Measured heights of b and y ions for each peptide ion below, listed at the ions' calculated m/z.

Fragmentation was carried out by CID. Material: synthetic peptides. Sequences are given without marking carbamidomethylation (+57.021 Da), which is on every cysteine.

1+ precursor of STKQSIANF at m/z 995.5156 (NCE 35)
m/z=280.1292 | abundance=0.02 | id=y2
m/z=317.1819 | abundance=0.05 | id=b3
m/z=351.1663 | abundance=0.02 | id=y3
m/z=445.2405 | abundance=0.23 | id=b4
m/z=464.2504 | abundance=0.02 | id=y4
m/z=532.2725 | abundance=0.18 | id=b5
m/z=645.3566 | abundance=0.92 | id=b6
m/z=679.3409 | abundance=0.20 | id=y6
m/z=716.3937 | abundance=1.00 | id=b7
m/z=807.4359 | abundance=0.57 | id=y7
m/z=830.4366 | abundance=0.98 | id=b8
m/z=908.4836 | abundance=0.02 | id=y8

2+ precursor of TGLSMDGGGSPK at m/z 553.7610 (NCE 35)
m/z=159.0764 | abundance=0.01 | id=b2
m/z=244.1656 | abundance=0.08 | id=y2
m/z=251.6346 | abundance=0.01 | id=y6^2
m/z=272.1605 | abundance=0.16 | id=b3
m/z=309.1481 | abundance=0.01 | id=y7^2
m/z=331.1976 | abundance=0.06 | id=y3
m/z=359.1925 | abundance=0.16 | id=b4
m/z=374.6683 | abundance=0.02 | id=y8^2
m/z=388.2191 | abundance=0.04 | id=y4
m/z=418.1844 | abundance=0.02 | id=y9^2
m/z=445.2405 | abundance=0.07 | id=y5
m/z=474.7264 | abundance=0.29 | id=y10^2
m/z=490.2330 | abundance=0.09 | id=b5
m/z=502.2620 | abundance=0.16 | id=y6
m/z=503.2371 | abundance=0.07 | id=y11^2
m/z=605.2599 | abundance=0.09 | id=b6
m/z=617.2889 | abundance=0.55 | id=y7
m/z=662.2814 | abundance=0.01 | id=b7
m/z=719.3029 | abundance=0.01 | id=b8
m/z=748.3294 | abundance=0.50 | id=y8
m/z=776.3243 | abundance=0.02 | id=b9
m/z=835.3615 | abundance=1.00 | id=y9
m/z=863.3564 | abundance=0.07 | id=b10
m/z=948.4455 | abundance=0.09 | id=y10
m/z=960.4091 | abundance=0.01 | id=b11
m/z=1005.4670 | abundance=0.02 | id=y11

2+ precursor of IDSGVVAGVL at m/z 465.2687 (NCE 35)
m/z=132.1019 | abundance=0.02 | id=y1
m/z=229.1183 | abundance=0.04 | id=b2
m/z=231.1703 | abundance=0.04 | id=y2
m/z=288.1918 | abundance=0.13 | id=y3
m/z=316.1503 | abundance=0.04 | id=b3
m/z=359.2289 | abundance=0.77 | id=y4
m/z=373.1718 | abundance=0.09 | id=b4
m/z=458.2973 | abundance=1.00 | id=y5
m/z=472.2402 | abundance=0.62 | id=b5
m/z=557.3657 | abundance=0.04 | id=y6
m/z=571.3086 | abundance=0.78 | id=b6
m/z=614.3872 | abundance=0.03 | id=y7
m/z=642.3457 | abundance=0.26 | id=b7
m/z=699.3672 | abundance=0.09 | id=b8
m/z=701.4192 | abundance=0.02 | id=y8
m/z=798.4356 | abundance=0.88 | id=b9
m/z=816.4462 | abundance=0.02 | id=y9

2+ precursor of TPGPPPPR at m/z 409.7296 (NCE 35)
m/z=175.1190 | abundance=0.01 | id=y1
m/z=199.1077 | abundance=0.13 | id=b2
m/z=233.6423 | abundance=0.11 | id=y4^2
m/z=256.1292 | abundance=0.07 | id=b3
m/z=272.1717 | abundance=0.02 | id=y2
m/z=282.1686 | abundance=0.43 | id=y5^2
m/z=310.6794 | abundance=0.60 | id=y6^2
m/z=353.1819 | abundance=0.03 | id=b4
m/z=359.2057 | abundance=0.45 | id=y7^2
m/z=369.2245 | abundance=0.17 | id=y3
m/z=450.2347 | abundance=0.01 | id=b5
m/z=466.2773 | abundance=1.00 | id=y4
m/z=547.2875 | abundance=0.01 | id=b6
m/z=563.3300 | abundance=0.17 | id=y5
m/z=620.3515 | abundance=0.45 | id=y6
m/z=644.3402 | abundance=0.01 | id=b7
m/z=717.4042 | abundance=0.01 | id=y7

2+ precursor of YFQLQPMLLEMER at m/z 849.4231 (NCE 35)
m/z=304.1616 | abundance=0.01 | id=y2
m/z=311.1390 | abundance=0.02 | id=b2
m/z=435.2020 | abundance=0.02 | id=y3
m/z=439.1976 | abundance=0.10 | id=b3
m/z=509.7567 | abundance=0.01 | id=y8^2
m/z=552.2817 | abundance=0.13 | id=b4
m/z=564.2446 | abundance=0.07 | id=y4
m/z=630.3279 | abundance=0.01 | id=y10^2
m/z=677.3287 | abundance=0.05 | id=y5
m/z=680.3402 | abundance=0.35 | id=b5
m/z=694.3572 | abundance=0.05 | id=y11^2
m/z=767.8915 | abundance=0.02 | id=y12^2
m/z=777.3930 | abundance=0.02 | id=b6
m/z=790.4128 | abundance=0.05 | id=y6
m/z=908.4335 | abundance=0.01 | id=b7
m/z=921.4532 | abundance=0.01 | id=y7
m/z=1018.5060 | abundance=1.00 | id=y8
m/z=1021.5176 | abundance=0.06 | id=b8
m/z=1134.6016 | abundance=0.04 | id=b9
m/z=1146.5646 | abundance=0.21 | id=y9
m/z=1259.6487 | abundance=0.09 | id=y10
m/z=1263.6442 | abundance=0.01 | id=b10
m/z=1387.7073 | abundance=0.02 | id=y11
m/z=1523.7273 | abundance=0.05 | id=b12

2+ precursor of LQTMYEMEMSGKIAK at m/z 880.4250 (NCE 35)
m/z=331.2340 | abundance=0.09 | id=y3
m/z=343.1976 | abundance=0.17 | id=b3
m/z=432.2364 | abundance=0.02 | id=y8^2
m/z=459.3289 | abundance=0.07 | id=y4
m/z=474.2381 | abundance=0.46 | id=b4
m/z=516.3504 | abundance=0.19 | id=y5
m/z=562.2780 | abundance=0.10 | id=y10^2
m/z=603.3824 | abundance=0.33 | id=y6
m/z=637.3014 | abundance=0.11 | id=b5
m/z=709.3298 | abundance=0.18 | id=y12^2
m/z=715.3116 | abundance=0.09 | id=b12^2
m/z=734.4229 | abundance=0.50 | id=y7
m/z=759.8537 | abundance=0.94 | id=y13^2
m/z=766.3440 | abundance=0.18 | id=b6
m/z=771.8537 | abundance=0.14 | id=b13^2
m/z=807.3723 | abundance=0.14 | id=b14^2
m/z=823.8830 | abundance=0.23 | id=y14^2
m/z=863.4655 | abundance=1.00 | id=y8
m/z=897.3845 | abundance=0.02 | id=b7
m/z=994.5060 | abundance=0.69 | id=y9
m/z=1026.4271 | abundance=0.08 | id=b8
m/z=1123.5486 | abundance=0.67 | id=y10
m/z=1157.4675 | abundance=0.15 | id=b9
m/z=1244.4996 | abundance=0.01 | id=b10
m/z=1286.6119 | abundance=0.94 | id=y11
m/z=1301.5211 | abundance=0.18 | id=b11
m/z=1417.6525 | abundance=0.33 | id=y12
m/z=1429.6160 | abundance=0.11 | id=b12
m/z=1518.7001 | abundance=0.66 | id=y13
m/z=1542.7001 | abundance=0.29 | id=b13
m/z=1613.7372 | abundance=0.14 | id=b14
m/z=1646.7587 | abundance=0.01 | id=y14